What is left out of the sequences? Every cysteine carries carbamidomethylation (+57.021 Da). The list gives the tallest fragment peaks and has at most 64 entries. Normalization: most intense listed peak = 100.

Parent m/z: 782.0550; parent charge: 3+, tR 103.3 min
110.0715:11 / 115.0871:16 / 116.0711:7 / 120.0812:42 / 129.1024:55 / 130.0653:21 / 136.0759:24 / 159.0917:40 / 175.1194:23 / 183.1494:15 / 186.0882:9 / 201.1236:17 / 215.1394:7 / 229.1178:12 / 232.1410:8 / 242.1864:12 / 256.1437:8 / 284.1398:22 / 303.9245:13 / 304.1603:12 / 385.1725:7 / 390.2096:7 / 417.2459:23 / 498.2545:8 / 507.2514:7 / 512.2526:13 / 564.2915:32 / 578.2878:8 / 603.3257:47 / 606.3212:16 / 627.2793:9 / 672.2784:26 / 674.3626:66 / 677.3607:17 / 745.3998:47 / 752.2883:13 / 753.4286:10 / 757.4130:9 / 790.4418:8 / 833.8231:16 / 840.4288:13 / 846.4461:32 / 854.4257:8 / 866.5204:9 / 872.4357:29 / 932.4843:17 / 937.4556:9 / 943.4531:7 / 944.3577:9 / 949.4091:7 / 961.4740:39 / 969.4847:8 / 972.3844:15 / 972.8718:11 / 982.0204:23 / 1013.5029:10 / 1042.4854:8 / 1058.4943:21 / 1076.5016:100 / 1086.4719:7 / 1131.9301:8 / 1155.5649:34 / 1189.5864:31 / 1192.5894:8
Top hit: IKTLGEDDPWLDDTAAWIER (prob. 0.98)
Modified residues: none
Chemical formula: C105H158N26O35
Mass error: +2.1 ppm
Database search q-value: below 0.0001
Protein: U4/U6.U5 tri-snRNP-associated protein 1 (Sart1, Q9Z315)
Species: Mus musculus
Measured neutral mass: 2343.143 Da
Residues whose order the peaks leave open: I1-K2, T3-D7
What each peak is: immonium W at 159.09 | y1 at 175.12 | internal-LD-28 at 201.12 | internal-TL at 215.14 | internal-LD at 229.12 | b2 at 242.19 | internal-PW-28 at 256.14 | internal-PW at 284.14 | y2 at 304.16 | y3 at 417.25 | internal-DPWL at 512.25 | b10^2+ at 578.29 | y4 at 603.33 | internal-PWLDD at 627.28 | y5 at 674.36 | y6 at 745.40 | b7 at 757.41 | y7 at 846.45 | b8-18 at 854.43 | b8 at 872.44 | y8 at 961.47 | b9 at 969.48 | y9-18 at 1058.49 | y9 at 1076.50 | b10 at 1155.56 | y10 at 1189.59

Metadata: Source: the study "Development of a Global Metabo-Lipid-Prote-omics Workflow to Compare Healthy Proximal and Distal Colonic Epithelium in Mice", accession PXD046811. Organism of origin: Mus musculus. The sample: genotype: wild type; health: healthy. Cleavage enzyme: trypsin. Instrument: Q Exactive HF-X; fragmentation: HCD.